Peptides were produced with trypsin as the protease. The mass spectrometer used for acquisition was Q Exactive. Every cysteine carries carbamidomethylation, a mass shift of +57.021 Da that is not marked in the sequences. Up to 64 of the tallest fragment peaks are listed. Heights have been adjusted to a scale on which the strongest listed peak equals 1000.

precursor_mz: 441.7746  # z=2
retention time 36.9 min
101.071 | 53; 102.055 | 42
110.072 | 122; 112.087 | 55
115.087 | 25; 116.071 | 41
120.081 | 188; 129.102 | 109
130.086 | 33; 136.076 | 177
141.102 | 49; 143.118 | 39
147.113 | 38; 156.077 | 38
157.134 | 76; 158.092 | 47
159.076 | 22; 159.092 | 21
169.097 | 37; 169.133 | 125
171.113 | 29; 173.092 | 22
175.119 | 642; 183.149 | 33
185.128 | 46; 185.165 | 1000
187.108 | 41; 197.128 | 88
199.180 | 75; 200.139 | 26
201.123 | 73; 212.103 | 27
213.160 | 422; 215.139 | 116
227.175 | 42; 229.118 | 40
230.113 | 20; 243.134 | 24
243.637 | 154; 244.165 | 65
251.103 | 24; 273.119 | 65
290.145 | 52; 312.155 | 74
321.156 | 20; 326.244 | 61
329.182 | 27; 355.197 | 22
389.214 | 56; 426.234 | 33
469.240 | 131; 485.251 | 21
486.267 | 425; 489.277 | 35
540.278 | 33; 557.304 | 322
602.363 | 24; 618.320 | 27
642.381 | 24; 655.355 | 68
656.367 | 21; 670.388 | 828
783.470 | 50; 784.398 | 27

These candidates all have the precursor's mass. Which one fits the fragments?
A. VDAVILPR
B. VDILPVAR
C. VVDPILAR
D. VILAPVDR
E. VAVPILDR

D; VILAPVDR.

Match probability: 0.99
Ions assigned: Imm-R-NH3 (112.087); internal AP-CO (141.102); internal LA-CO (157.134); y1-NH3+ (158.092); internal AP (169.097); internal PV-CO (169.133); y1+ (175.119); internal LA (185.128); a2+ (185.165); internal PV (197.128); internal IL-CO (199.180); b2+ (213.160); internal IL (227.175); y4++ (243.637); y2-NH3+ (273.119); y2+ (290.145); internal PVD (312.155); b3+ (326.244); y3+ (389.214); y4-NH3+ (469.240); y4+ (486.267); y5-NH3+ (540.278); y5+ (557.304); y6+ (670.388); y7+ (783.470)